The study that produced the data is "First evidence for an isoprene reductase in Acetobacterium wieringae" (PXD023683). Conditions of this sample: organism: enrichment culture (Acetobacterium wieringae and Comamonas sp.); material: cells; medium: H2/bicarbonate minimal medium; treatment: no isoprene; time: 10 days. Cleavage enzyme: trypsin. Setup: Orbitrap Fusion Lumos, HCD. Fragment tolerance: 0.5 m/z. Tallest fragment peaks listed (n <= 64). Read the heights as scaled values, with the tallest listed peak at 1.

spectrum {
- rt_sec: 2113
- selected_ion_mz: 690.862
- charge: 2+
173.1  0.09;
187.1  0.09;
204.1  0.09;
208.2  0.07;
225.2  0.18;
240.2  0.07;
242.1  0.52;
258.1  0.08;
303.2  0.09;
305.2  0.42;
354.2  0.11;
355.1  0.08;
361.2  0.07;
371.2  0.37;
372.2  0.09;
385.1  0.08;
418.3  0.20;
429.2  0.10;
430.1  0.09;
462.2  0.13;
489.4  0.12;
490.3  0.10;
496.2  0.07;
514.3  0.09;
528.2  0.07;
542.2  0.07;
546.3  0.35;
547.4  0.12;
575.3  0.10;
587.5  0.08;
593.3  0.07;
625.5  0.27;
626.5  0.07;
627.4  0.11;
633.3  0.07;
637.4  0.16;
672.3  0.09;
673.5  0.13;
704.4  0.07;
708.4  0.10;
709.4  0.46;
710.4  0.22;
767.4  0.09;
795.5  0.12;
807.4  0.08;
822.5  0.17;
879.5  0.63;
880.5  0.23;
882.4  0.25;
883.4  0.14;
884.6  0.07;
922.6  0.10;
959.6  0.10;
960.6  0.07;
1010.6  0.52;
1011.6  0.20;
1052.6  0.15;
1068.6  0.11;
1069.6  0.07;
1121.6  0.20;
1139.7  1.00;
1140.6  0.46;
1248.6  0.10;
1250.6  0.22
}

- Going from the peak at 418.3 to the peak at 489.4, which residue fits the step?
  Spacing 71.1 -> alanine (A), residue mass 71.0.

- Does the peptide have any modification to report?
  No modification to report.

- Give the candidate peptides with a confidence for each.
  1) LQEMGLYGAITGK (confident, 99%)

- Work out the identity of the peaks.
  204.1 [y2], 305.2 [y3], 418.3 [y4], 489.4 [y5], 546.3 [y6], 709.4 [y7], 822.5 [y8], 879.5 [y9], 1010.6 [y10], 1139.7 [y11], 242.1 [b2], 371.2 [b3], 672.3 [b6], 187.1 [y2-NH3], 528.2 [y6-H2O], 1121.6 [y11-H2O], 625.5 [y12-H2O^2], 225.2 [b2-NH3], 354.2 [b3-NH3], 542.2 [b5-NH3], 807.4 [a7], 372.2 [b3 M+1], 547.4 [y6 M+1], 710.4 [y7 M+1], 880.5 [y9 M+1], 1011.6 [y10 M+1], 1140.6 [y11 M+1]

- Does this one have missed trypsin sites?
  It has none.

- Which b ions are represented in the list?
  b2, b3 and b6.

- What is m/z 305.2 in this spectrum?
  m/z 305.2: y3, the last 3 residues (TGK), charge 1+.